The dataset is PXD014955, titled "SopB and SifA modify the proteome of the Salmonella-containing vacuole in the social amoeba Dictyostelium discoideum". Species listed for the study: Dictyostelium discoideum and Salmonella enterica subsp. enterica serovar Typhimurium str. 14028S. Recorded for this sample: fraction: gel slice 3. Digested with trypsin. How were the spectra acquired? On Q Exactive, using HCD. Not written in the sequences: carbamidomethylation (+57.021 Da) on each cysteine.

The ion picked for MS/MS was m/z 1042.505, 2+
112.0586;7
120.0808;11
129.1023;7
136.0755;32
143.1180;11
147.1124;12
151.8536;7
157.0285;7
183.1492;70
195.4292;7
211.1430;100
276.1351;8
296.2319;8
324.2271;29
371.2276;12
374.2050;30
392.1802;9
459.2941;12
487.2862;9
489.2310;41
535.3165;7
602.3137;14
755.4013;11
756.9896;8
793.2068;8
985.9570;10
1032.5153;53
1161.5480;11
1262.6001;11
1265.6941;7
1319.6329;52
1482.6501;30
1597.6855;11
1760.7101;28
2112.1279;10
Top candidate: LPIYDYGTEGGYGYFQLK [secure, 99%]
Bond coverage: 12 of 17 | Species: Dictyostelium discoideum | Observed mass: 2082.995 Da | Order taken from the database: G10-Y12, G13-Y14, F15-L17
Fragment matches:
120.08	F immonium
129.10	y1-H2O
136.08	Y immonium
147.11	y1
183.15	a2
211.14	b2
276.14	int FQ
296.23	a3
324.23	b3
371.23	y3-NH3
374.21	int PIY
392.18	int IYD
459.29	a4
487.29	b4
489.23	int PIYD
535.32	y4
602.31	b5
755.40	y6
985.96	y17 2+
1032.52	y9
1161.55	y10
1262.60	y11
1319.63	y12
1597.69	y14